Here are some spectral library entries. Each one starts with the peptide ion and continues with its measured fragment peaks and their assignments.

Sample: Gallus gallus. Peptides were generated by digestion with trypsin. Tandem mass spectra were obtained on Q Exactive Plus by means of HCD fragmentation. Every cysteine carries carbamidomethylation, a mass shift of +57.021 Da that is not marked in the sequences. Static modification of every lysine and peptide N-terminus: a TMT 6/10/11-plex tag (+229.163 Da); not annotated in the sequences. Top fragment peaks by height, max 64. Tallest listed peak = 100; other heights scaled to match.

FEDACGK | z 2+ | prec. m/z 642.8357
* 102.055=4.12 (Imm-E)
* 110.071=7.60
* 120.081=6.16 (Imm-F)
* 125.173=2.38
* 125.284=4.15
* 133.043=4.37 (Imm-C(cam))
* 153.102=4.34
* 173.149=2.91
* 175.118=8.20
* 175.156=5.52
* 176.159=6.14
* 181.096=6.96
* 183.149=3.12
* 186.153=2.30
* 188.159=10.23
* 229.167=4.89
* 230.170=100.00 (cleaved tag)
* 245.094=2.81
* 248.181=3.52
* 266.186=3.02
* 294.180=4.55
* 330.184=3.92
* 349.243=13.88 (a1)
* 359.212=3.83
* 376.275=15.05 (y1)
* 377.237=20.01 (b1)
* 425.228=2.68
* 427.854=2.47
* 433.296=19.63 (y2)
* 478.284=7.95 (a2)
* 506.281=17.83 (b2)
* 523.301=2.52
* 524.289=3.60
* 549.317=3.37
* 578.789=2.67
* 588.836=2.55
* 593.325=16.98 (y3)
* 597.329=3.09
* 620.304=2.44
* 621.306=62.36 (b3)
* 633.831=7.48 (precursor-H2O²⁺)
* 663.361=2.86
* 664.362=56.06 (y4)
* 692.344=10.73 (b4)
* 709.324=8.44
* 761.368=3.33
* 779.388=15.71 (y5)
* 792.360=9.81
* 824.380=6.90 (a5)
* 852.374=11.21 (b5)
* 863.401=9.11
* 890.417=3.27 (y6-H2O)
* 908.431=20.77 (y6)
* 909.392=5.72 (b6)
* 926.419=2.95
* 927.401=13.88
* 970.415=2.35
* 976.477=2.89
* 1037.496=2.28
* 1055.498=22.70
* 1097.502=2.60
* 1109.513=9.49
* 1126.539=40.60
* 1127.537=90.55
Match probability: 99%